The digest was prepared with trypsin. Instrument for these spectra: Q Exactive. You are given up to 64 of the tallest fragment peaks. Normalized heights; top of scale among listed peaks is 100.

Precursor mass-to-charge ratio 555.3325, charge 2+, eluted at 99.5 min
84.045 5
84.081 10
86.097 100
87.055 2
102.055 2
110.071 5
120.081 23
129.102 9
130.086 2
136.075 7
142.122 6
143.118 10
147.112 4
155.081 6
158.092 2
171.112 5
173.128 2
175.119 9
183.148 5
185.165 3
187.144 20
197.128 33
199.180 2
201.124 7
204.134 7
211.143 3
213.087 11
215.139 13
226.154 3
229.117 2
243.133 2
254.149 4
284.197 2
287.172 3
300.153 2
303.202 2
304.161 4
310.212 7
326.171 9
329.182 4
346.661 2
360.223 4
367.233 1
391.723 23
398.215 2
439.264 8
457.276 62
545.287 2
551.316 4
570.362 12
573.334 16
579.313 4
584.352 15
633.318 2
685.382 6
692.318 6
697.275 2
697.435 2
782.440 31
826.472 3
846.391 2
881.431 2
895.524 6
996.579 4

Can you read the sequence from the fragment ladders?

At charge 2+, a precursor m/z of 555.3325 gives a neutral mass of 1108.650 Da.

y fragments, read from the C-terminus, starting with one water and one proton (19.018):
y1 147.112: +128.094 = K
y2 204.134: +57.022 = G
y3 303.202: +99.068 = V
y4 360.223: +57.021 = G
y5 457.276: +97.053 = P
y6 570.362: +113.086 = L/I
y7 685.382: +115.020 = D
y8 782.440: +97.058 = P
y9 895.524: +113.084 = L/I
y10 996.579: +101.055 = T
Beyond the last y ion, up to the whole peptide (MH+): 113.08 = L/I

Matched peptide: ITLPDIPGVGK. Calculated mass: 1108.649 Da. The steps do not tell L from I, so the letters chosen there are not shown by the ladders.

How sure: confident, 99%
Fragment ions: 84.081 Imm-K-17, 86.097 Imm-L/I, 129.102 y1-18, 130.086 y1-17, 147.112 y1, 155.081 internal PG, 183.148 internal LP-28, 187.144 a2, 197.128 b2-18, 201.124 internal DI-28, 204.134 y2, 211.143 internal LP, 213.087 internal PD, 215.139 b2, 229.117 internal DI, 254.149 internal PGV, 303.202 y3, 310.212 b3-18, 326.171 internal LPD, 360.223 y4, 367.233 internal IPGV, 391.723 y8^2, 439.264 y9-18^2, 457.276 y5, 570.362 y6, 579.313 internal PDIPGV, 685.382 y7, 782.440 y8, 895.524 y9, 996.579 y10